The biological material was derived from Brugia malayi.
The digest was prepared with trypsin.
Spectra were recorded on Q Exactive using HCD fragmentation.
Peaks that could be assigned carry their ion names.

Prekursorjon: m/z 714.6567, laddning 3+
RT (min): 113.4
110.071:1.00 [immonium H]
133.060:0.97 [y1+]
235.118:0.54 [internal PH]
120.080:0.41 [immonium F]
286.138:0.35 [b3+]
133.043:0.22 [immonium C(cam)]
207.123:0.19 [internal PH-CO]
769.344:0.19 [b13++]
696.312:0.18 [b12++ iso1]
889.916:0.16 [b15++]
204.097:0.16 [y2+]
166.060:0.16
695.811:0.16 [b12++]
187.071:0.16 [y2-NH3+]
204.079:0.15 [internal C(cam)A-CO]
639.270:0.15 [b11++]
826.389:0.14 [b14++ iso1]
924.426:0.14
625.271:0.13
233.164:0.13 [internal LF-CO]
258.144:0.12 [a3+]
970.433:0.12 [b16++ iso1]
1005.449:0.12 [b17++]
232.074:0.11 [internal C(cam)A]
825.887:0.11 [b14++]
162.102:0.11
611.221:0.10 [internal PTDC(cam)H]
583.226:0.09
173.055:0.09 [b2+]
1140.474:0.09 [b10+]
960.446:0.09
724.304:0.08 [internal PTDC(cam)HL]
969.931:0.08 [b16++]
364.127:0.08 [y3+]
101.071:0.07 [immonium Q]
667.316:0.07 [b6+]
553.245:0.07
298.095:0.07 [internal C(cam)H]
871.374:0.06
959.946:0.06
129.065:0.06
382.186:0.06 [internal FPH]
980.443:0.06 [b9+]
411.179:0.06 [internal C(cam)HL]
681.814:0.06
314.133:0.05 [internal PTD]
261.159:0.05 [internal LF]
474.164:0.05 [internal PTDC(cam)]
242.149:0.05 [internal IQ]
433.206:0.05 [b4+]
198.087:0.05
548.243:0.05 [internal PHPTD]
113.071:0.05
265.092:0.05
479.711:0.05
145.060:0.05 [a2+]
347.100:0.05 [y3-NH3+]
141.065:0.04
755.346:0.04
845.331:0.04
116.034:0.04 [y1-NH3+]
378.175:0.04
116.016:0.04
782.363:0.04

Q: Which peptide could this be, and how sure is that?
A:
#1 DGLFPHPTDC(cam)HLFIQC(cam)AN [99%]

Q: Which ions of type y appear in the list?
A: y1, y2 and y3.

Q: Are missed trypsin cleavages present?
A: Missed cleavages: none.